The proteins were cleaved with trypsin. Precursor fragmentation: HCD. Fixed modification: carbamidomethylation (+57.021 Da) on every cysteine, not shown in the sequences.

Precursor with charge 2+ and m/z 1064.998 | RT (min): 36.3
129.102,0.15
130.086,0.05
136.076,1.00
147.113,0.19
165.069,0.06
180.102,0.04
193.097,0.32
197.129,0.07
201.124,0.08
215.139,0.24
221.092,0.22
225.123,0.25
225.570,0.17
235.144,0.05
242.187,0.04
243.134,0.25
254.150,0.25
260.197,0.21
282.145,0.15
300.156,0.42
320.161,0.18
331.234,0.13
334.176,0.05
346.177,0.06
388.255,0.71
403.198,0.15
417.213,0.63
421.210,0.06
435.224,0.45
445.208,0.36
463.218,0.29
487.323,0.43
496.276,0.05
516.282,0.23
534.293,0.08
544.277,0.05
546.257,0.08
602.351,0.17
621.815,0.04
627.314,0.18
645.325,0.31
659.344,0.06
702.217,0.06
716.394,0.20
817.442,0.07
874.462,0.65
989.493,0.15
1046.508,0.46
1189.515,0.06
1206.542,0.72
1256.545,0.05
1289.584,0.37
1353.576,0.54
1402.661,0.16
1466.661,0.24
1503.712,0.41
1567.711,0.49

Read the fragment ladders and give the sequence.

The precursor appears at m/z 1064.998 with charge 2+; its neutral mass is 2127.981 Da.

The y-ion series, read from the C-terminus, with a start of 19.018 (water plus a proton):
y1 147.113: +128.095 = K
y2 260.197: +113.084 = L/I
y3 331.234: +71.037 = A
y4 388.255: +57.021 = G
y5 487.323: +99.068 = V
y6 602.351: +115.028 = D
y7 716.394: +114.043 = N
y8 817.442: +101.048 = T
y9 874.462: +57.020 = G
y10 989.493: +115.031 = D
y11 1046.508: +57.015 = G
y12 1206.542: +160.034 = C(+57.02)
y13 1353.576: +147.034 = M(+15.99)
y14 1466.661: +113.085 = L/I
y15 1567.711: +101.050 = T
Intact peptide (MH+) less the final y ion: 561.28 = an open gap

Reading the b ions from the N-terminus, with a proton (1.007) as the start:
b2 243.134: +242.127 = perhaps E + L/I, or K + N (order unknown)
b3 300.156: +57.022 = G
b4 463.218: +163.062 = Y

Joining the ladders at b 463.218 and y 1567.711: 99.07 = V

These singly charged ions give only part of the sequence: <242.127>GYVTLM[Oxidation]CGDGTNDVGALK. L is written for L/I.

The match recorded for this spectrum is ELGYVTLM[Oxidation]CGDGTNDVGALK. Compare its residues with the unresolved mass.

Gap 242.127 -> EL (242.127)
The whole peptide comes to 2127.982 Da, against 2127.981 measured.

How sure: 0.99
Annotation: 136.076 imm Y | 1206.542 y12 | 388.255 y4 | 874.462 y9 | 1353.576 y13 | 1567.711 y15 | 1046.508 y11 | 435.224 a4 | 487.323 y5 | 300.156 b3 | 1503.712 y15-CH4SO | 1289.584 y13-CH4SO | 445.208 b4-H2O | 193.097 internal-GY-CO | 645.325 b6-H2O | 463.218 b4 | 225.123 b2-H2O | 243.134 b2 | 215.139 a2 | 1466.661 y14 | 221.092 internal-GY | 260.197 y2 | 716.394 y7 | 147.113 y1 | 320.161 internal-GYV | 602.351 y6 | 1402.661 y14-CH4SO | 989.493 y10 | 129.102 y1-H2O | 282.145 b3-H2O | 331.234 y3 | 201.124 internal-VT | 817.442 y8 | 421.210 internal-GYVT | 1189.515 y12-NH3 | 334.176 internal-LGY | 544.277 b5-H2O | 130.086 y1-NH3 | 242.187 y2-H2O